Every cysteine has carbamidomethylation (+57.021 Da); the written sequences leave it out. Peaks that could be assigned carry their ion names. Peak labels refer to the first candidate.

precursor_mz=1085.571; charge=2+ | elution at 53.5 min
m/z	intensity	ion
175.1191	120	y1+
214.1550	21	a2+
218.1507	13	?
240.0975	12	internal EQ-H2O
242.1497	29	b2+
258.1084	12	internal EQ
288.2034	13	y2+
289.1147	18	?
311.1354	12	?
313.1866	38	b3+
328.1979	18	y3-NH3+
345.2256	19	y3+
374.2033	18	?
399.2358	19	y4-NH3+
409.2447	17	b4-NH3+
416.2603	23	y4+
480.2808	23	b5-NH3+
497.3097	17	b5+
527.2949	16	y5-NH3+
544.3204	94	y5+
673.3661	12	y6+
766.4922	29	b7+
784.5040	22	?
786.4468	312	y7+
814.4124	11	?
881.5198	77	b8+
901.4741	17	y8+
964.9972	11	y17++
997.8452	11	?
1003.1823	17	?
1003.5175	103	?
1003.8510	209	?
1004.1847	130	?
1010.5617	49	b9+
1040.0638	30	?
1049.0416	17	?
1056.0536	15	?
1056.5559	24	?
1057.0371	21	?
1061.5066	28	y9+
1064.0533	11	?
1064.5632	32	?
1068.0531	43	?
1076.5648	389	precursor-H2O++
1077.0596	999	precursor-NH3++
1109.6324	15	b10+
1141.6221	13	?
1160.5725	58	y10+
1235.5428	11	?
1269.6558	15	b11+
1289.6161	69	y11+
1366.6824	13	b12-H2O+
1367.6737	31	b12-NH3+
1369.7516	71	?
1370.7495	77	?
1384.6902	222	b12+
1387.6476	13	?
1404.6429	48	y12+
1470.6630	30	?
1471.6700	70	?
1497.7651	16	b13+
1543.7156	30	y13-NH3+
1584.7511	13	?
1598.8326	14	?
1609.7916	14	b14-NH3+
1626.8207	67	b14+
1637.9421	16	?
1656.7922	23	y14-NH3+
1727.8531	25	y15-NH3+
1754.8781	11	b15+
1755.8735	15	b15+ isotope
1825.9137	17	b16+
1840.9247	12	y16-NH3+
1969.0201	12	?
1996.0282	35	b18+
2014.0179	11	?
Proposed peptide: QLALAIRDEVCDLEQAGIR
Reliability: confident
Other possibilities: none
Mods: only the fixed ones; Theoretical neutral mass: 2169.1212 Da; Explained intensity: 74%; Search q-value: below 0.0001; Precursor neutral mass: 2169.127 Da; Stretches of unproven order: Q1-L2, L4-A5, I6-R7

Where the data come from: Derived from Cupriavidus necator H16. Conditions of this sample: strain: H16 (DSM 428); genome: GCA_000009285.2; material: whole cells; setting: chemostat steady state; medium: minimal medium, ammonium limitation (fructose carbon source); dilution rate: 0.25 per hour. Protein digestion was performed with trypsin. Recorded with HCD fragmentation (instrument: Q Exactive HF).